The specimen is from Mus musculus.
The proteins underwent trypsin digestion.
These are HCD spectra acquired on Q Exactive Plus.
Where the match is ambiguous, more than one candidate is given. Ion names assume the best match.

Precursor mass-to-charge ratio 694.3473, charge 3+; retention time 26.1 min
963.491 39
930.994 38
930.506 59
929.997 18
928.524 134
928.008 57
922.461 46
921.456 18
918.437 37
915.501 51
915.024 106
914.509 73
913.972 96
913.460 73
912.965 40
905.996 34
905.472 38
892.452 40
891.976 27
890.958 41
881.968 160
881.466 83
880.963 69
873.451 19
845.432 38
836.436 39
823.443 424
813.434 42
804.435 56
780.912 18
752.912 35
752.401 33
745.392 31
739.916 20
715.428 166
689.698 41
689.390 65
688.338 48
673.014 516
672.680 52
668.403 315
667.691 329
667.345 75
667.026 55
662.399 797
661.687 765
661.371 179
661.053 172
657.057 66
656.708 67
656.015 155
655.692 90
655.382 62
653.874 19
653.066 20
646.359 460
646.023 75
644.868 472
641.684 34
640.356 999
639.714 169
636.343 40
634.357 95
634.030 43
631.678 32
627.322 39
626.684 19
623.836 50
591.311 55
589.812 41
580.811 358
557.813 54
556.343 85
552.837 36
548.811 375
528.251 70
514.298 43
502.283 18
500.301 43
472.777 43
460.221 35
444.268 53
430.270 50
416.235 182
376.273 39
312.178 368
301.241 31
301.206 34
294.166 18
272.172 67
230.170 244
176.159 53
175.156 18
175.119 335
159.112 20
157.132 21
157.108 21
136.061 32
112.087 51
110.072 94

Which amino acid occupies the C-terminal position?
That is arginine (R).

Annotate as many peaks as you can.
  175.12 y1+
  312.18 y2+
  528.25 y4+
  627.32 y5+
  823.44 y7+
  301.21 b1+
  416.24 b2+
  444.27 b4++
  472.78 b5++
  157.11 y1-H2O+
  294.17 y2-H2O+
  892.45 y8-H3PO4+
  580.81 b7-H3PO4++
  836.44 b12-H3PO4++
  502.28 a3+
  661.69 p-H3PO4+++
  673.01 p-CH4SO+++
  688.34 p-H2O+++
  110.07 imm(H)
  112.09 imm(R-NH3)
  230.17 intact tag

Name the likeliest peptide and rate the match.
[+229.1629]-ADNK[+229.1629]GM[+15.9949]S[+79.9663]PVVSEHR
Estimated confidence: 99%

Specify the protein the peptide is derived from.
Ataxin-2 (Atxn2, O70305), residues 747 to 760.

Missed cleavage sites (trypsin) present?
The count is 1, after K4.

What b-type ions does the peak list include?
b1, b2, b4 and b5.